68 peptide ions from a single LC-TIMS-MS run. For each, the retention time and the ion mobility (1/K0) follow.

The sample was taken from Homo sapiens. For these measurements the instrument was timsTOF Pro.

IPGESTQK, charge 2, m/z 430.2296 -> 1/K0 0.782, RT 9.1 min
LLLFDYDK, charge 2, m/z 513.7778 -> 1/K0 0.882, RT 68.0 min
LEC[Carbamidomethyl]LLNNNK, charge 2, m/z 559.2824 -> 1/K0 0.892, RT 34.1 min
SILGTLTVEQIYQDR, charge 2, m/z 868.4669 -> 1/K0 1.093, RT 78.4 min
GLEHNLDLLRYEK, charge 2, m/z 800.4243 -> 1/K0 1.109, RT 64.1 min
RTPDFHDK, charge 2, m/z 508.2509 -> 1/K0 0.836, RT 1.2 min
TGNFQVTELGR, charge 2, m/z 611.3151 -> 1/K0 0.896, RT 45.3 min
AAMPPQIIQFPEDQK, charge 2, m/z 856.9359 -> 1/K0 1.084, RT 68.2 min
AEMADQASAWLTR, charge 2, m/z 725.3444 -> 1/K0 0.997, RT 58.0 min
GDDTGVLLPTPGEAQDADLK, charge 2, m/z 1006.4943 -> 1/K0 1.157, RT 64.4 min
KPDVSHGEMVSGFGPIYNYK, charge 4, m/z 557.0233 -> 1/K0 0.893, RT 53.8 min
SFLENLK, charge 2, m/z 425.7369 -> 1/K0 0.800, RT 47.6 min
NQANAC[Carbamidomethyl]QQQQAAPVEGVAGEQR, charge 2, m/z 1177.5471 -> 1/K0 1.201, RT 32.9 min
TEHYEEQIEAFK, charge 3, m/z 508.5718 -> 1/K0 0.811, RT 41.5 min
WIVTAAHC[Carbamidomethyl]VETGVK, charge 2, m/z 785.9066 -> 1/K0 1.130, RT 46.0 min
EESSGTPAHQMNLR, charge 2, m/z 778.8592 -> 1/K0 1.013, RT 24.6 min
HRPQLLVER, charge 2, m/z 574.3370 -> 1/K0 0.912, RT 22.0 min
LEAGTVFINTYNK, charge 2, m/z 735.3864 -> 1/K0 1.014, RT 56.2 min
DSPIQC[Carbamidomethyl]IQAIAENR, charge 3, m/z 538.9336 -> 1/K0 0.801, RT 74.5 min
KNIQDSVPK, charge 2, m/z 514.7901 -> 1/K0 0.880, RT 20.1 min
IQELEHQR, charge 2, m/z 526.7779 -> 1/K0 0.870, RT 14.3 min
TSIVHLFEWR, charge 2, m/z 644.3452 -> 1/K0 0.968, RT 69.2 min
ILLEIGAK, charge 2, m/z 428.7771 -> 1/K0 0.806, RT 51.9 min
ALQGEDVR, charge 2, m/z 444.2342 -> 1/K0 0.797, RT 18.8 min
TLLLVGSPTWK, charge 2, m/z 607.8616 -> 1/K0 0.943, RT 69.6 min
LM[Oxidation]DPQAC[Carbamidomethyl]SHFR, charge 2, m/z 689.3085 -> 1/K0 0.984, RT 27.1 min
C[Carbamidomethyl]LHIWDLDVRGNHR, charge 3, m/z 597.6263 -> 1/K0 0.879, RT 36.9 min
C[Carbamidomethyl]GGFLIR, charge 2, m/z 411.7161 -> 1/K0 0.761, RT 56.7 min
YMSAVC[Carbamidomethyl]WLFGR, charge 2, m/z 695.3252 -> 1/K0 0.967, RT 86.7 min
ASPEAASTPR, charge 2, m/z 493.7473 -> 1/K0 0.827, RT 14.6 min
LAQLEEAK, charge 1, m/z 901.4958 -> 1/K0 1.058, RT 25.0 min
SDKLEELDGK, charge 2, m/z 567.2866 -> 1/K0 0.888, RT 25.6 min
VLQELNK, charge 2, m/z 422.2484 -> 1/K0 0.769, RT 25.3 min
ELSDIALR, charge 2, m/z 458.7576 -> 1/K0 0.825, RT 45.0 min
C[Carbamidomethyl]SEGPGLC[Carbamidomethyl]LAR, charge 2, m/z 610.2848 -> 1/K0 0.929, RT 39.0 min
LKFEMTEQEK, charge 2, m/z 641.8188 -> 1/K0 0.953, RT 34.3 min
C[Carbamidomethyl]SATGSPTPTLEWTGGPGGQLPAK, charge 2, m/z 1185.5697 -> 1/K0 1.248, RT 62.9 min
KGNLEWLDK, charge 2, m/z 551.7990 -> 1/K0 0.869, RT 37.3 min
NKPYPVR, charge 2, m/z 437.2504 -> 1/K0 0.811, RT 3.7 min
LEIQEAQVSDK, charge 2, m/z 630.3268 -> 1/K0 0.947, RT 37.1 min
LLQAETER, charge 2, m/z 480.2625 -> 1/K0 0.860, RT 23.5 min
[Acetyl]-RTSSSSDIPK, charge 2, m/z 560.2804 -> 1/K0 0.878, RT 24.8 min
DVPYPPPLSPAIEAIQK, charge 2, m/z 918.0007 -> 1/K0 1.132, RT 82.1 min
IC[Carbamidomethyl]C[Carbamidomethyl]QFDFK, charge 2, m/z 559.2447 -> 1/K0 0.889, RT 45.2 min
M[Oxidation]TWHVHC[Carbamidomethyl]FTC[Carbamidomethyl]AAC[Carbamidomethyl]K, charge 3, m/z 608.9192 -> 1/K0 0.856, RT 33.8 min
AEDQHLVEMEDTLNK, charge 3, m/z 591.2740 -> 1/K0 0.832, RT 47.5 min
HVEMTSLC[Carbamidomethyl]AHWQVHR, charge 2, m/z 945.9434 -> 1/K0 1.215, RT 39.7 min
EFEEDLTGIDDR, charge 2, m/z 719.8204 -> 1/K0 1.008, RT 54.6 min
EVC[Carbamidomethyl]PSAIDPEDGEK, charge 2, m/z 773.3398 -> 1/K0 1.013, RT 39.0 min
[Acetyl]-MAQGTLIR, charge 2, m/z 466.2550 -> 1/K0 0.837, RT 34.9 min
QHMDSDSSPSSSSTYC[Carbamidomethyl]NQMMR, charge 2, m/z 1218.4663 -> 1/K0 1.240, RT 33.2 min
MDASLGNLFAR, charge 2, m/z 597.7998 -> 1/K0 0.918, RT 67.3 min
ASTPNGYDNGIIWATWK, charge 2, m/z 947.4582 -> 1/K0 1.122, RT 74.7 min
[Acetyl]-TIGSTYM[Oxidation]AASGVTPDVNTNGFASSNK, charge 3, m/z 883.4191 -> 1/K0 0.978, RT 71.3 min
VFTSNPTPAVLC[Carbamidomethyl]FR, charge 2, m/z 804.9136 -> 1/K0 1.041, RT 68.4 min
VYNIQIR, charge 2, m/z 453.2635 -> 1/K0 0.834, RT 40.1 min
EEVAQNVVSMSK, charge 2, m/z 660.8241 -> 1/K0 0.946, RT 39.0 min
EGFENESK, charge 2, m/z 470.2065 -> 1/K0 0.814, RT 13.0 min
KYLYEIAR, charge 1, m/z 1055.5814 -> 1/K0 1.275, RT 35.7 min
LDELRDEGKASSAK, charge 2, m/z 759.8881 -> 1/K0 1.027, RT 18.4 min
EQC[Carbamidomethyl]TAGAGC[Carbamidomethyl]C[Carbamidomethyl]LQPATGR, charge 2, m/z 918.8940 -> 1/K0 1.085, RT 30.7 min
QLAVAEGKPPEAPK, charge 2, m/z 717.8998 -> 1/K0 1.048, RT 32.4 min
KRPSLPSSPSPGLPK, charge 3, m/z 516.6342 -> 1/K0 0.866, RT 34.3 min
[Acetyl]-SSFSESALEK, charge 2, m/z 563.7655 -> 1/K0 0.901, RT 48.9 min
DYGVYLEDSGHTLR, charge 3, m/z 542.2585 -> 1/K0 0.886, RT 51.2 min
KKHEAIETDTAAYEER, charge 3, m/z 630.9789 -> 1/K0 0.889, RT 21.8 min
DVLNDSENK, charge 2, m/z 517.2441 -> 1/K0 0.856, RT 22.1 min
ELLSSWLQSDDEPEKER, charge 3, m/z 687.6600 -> 1/K0 0.926, RT 62.6 min